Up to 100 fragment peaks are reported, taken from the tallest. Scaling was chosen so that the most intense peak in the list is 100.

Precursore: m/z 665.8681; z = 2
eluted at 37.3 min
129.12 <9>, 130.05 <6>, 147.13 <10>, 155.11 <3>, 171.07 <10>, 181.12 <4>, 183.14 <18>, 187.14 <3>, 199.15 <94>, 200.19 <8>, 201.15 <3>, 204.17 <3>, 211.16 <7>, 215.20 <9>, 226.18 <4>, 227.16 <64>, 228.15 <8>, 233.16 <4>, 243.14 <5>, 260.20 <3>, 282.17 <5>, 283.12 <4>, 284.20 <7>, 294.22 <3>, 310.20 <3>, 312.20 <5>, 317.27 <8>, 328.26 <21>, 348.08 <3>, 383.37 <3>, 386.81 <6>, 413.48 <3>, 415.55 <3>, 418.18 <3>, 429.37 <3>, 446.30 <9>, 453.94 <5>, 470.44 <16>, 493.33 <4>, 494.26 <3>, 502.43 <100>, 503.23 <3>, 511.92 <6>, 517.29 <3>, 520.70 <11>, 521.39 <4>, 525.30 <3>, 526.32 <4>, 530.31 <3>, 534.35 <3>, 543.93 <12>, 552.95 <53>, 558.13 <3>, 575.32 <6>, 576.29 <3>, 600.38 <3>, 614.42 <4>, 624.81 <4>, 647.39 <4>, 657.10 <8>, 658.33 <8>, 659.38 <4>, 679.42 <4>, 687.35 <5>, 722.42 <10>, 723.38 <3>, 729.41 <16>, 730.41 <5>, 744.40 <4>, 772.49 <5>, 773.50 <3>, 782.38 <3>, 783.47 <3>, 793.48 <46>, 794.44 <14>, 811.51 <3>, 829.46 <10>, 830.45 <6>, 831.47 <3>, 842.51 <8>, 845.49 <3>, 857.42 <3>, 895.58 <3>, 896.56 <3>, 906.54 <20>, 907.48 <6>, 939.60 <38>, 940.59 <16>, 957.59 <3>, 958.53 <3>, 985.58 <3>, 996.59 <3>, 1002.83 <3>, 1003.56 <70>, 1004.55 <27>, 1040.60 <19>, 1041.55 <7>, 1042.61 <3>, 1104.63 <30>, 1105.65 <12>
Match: LITPIAM(ox)EEGLK
Confidence in the match: 99%
Other contenders: none
Mods: oxidation on M7
Calculated monoisotopic mass: 1329.7214 Da
Intensity explained: 61%
Cleavages seen: 10 of 11
From protein: Elongation factor Tu (tuf, B8I5N8)
Organism: Ruminiclostridium cellulolyticum
Assignments: y1 at 147.13, y2 at 260.20, y3 at 317.27, y4 at 446.30, y5 at 575.32, y6 at 722.42, y7 at 793.48, y8 at 906.54, y9 at 1003.56, y9^2 at 502.43, y10 at 1104.63, y10^2 at 552.95, b2 at 227.16, b3 at 328.26, y1-H2O at 129.12, y9-H2O at 985.58, y10-H2O^2 at 543.93, b3-H2O at 310.20, b9-H2O at 996.59, a2 at 199.15, precursor-H2O^2 at 657.10, y5 M+1 at 576.29, y6 M+1 at 723.38, y7 M+1 at 794.44, y8 M+1 at 907.48, y9 M+1 at 1004.55, y10 M+1 at 1105.65

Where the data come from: Experimental condition: organism: Ruminiclostridium cellulolyticum + Desulfovibrio vulgaris + Methanospirillum hungatei + Methanosaeta concilii; strain: H10 + Hildenborough + JF-1 + GP6; material: cells (quad-culture cell pellet); medium: modified VM medium with 10 g/L cellulose. Peptides were generated by digestion with trypsin. Instrument = LTQ Orbitrap Elite; fragmentation = HCD. Low-resolution MS/MS; allow 0.5 m/z on fragment masses.